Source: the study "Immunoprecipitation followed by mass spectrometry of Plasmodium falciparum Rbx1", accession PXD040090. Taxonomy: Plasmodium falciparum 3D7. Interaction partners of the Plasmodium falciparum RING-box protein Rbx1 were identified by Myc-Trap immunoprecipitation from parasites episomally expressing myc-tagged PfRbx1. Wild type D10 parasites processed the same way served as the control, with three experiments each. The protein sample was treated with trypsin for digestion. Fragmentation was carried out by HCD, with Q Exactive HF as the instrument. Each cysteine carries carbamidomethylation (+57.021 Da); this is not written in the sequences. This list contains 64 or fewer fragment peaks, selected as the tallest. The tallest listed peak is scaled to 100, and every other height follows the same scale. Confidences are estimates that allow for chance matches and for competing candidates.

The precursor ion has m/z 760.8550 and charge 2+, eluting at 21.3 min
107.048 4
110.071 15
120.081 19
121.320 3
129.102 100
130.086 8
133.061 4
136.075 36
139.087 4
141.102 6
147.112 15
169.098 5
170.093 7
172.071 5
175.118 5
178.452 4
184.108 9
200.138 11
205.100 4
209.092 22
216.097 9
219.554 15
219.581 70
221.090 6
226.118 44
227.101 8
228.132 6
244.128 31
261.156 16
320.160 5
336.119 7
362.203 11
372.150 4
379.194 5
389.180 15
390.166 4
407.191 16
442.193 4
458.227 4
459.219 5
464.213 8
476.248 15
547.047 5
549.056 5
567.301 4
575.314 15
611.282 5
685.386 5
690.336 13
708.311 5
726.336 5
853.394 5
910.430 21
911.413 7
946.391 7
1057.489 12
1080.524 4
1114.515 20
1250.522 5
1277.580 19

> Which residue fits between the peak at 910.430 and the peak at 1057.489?
That is a gap of 147.059, so it matches phenylalanine (F) (residue mass 147.068).

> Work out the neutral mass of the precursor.
The m/z less the proton mass (1.00728), all multiplied by 2, is 1519.695 Da.

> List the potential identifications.
* DKYGFGYDVNTNK: 99%

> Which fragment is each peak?
imm. F 120.081, y(1)-H2O 129.102, y(1)-NH3 130.086, imm. Y 136.075, y(1) 147.112, int NT 216.097, int YG 221.090, b(2)-H2O 226.118, b(2)-NH3 227.101, b(2) 244.128, y(2) 261.156, int GYD 336.119, y(3) 362.203, a(3) 379.194, b(3)-H2O 389.180, b(3)-NH3 390.166, b(3) 407.191, y(4)-NH3 459.219, b(4) 464.213, y(4) 476.248, y(5) 575.314, b(5) 611.282, y(6) 690.336, y(7) 853.394, y(8) 910.430, b(8) 946.391, y(9) 1057.489, y(10) 1114.515, y(11) 1277.580

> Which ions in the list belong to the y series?
y1, y2, y3, y4, y5, y6, y7, y8, y9, y10 and y11.

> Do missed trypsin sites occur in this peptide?
1 found, after K2.